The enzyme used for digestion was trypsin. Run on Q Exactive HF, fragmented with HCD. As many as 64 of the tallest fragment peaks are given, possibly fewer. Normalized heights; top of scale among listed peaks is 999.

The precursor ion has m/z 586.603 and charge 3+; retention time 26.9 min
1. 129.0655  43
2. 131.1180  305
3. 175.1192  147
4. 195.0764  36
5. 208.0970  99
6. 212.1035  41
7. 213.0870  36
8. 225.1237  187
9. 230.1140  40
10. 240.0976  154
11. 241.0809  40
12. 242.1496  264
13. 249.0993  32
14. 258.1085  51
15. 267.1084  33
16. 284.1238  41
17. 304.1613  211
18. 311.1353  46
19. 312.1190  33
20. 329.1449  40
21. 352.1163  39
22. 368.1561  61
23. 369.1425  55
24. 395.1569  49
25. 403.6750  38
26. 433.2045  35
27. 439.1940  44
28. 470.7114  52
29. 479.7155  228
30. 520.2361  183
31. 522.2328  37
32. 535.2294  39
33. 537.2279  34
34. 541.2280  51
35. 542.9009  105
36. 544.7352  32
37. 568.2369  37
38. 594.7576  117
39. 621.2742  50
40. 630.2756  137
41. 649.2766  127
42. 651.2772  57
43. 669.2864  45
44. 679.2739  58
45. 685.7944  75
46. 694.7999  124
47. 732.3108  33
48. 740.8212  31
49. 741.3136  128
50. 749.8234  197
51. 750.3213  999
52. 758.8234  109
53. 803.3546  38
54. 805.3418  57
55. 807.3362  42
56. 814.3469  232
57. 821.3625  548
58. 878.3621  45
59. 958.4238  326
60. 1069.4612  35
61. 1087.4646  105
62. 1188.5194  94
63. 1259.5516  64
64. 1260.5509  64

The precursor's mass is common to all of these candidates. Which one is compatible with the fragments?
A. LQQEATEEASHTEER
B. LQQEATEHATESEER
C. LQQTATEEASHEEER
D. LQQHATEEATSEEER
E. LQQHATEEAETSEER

B; LQQEATEHATESEER. Number of matched b and y ions: 13 for A, 17 for B, 6 for C, 9 for D and 10 for E.

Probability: 99%
Fragment assignments: 175.1192 [y1]; 208.0970 [y3-H2O(2+)]; 225.1237 [b2-NH3]; 230.1140 [QE-CO internal]; 240.0976 [QE-H2O internal]; 242.1496 [b2]; 249.0993 [EH-H2O internal]; 258.1085 [QE internal]; 267.1084 [EH internal]; 304.1613 [y2]; 311.1353 [QEA-H2O internal]; 329.1449 [QEA internal]; 368.1561 [TEH internal]; 433.2045 [y3]; 439.1940 [ATEH internal]; 470.7114 [y8-H2O(2+)]; 479.7155 [y8(2+)]; 520.2361 [y4]; 535.2294 [y9-H2O(2+)]; 594.7576 [y10(2+)]; 621.2742 [y11-H2O(2+)]; 630.2756 [y11(2+)]; 649.2766 [y5]; 685.7944 [y12-H2O(2+)]; 694.7999 [y12(2+)]; 732.3108 [y6-H2O]; 749.8234 [y13-H2O(2+)]; 750.3213 [y6]; 758.8234 [y13(2+)]; 803.3546 [y7-H2O]; 814.3469 [y14-NH3(2+)]; 821.3625 [y7]; 958.4238 [y8]; 1069.4612 [y9-H2O]; 1087.4646 [y9]; 1188.5194 [y10]; 1259.5516 [y11]; 1260.5509 [y11 iso1]